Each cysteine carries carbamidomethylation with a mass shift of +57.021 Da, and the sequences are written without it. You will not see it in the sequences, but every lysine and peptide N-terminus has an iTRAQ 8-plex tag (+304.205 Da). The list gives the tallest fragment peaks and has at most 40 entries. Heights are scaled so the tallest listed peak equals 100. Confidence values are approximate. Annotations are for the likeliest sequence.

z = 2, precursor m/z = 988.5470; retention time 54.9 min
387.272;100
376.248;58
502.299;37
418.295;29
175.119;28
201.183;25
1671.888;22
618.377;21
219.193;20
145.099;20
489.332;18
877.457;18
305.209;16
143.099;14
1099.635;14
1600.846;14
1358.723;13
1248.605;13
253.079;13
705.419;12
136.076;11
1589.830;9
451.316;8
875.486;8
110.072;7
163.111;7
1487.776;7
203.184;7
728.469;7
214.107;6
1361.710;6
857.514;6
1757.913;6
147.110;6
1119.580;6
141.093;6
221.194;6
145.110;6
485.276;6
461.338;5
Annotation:
ion	m/z
y1+	175.119
b1+	376.248
y3+	387.272
a2+	461.338
y4-NH3+	485.276
b2+	489.332
y4+	502.299
b3+	618.377
b4+	705.419
y6+	728.469
y7+	857.514
b6+	877.457
y9+	1099.635
b8+	1119.580
b9+	1248.605
y12+	1358.723
b10+	1361.710
y13+	1487.776
b12+	1589.830
y14+	1600.846
Rank 1: ALESGDLEELIN(deam)LVR (high)
Elemental formula: C79[13C]7H146N21[15N]O30 | Monoisotopic mass: 1975.0780 Da | Mass error: +0.7 ppm | Intensity explained: 62% | Bond coverage: 11 of 14

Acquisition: Organism: Penaeus vannamei. The protease used was trypsin. Acquisition was done on Q Exactive HF.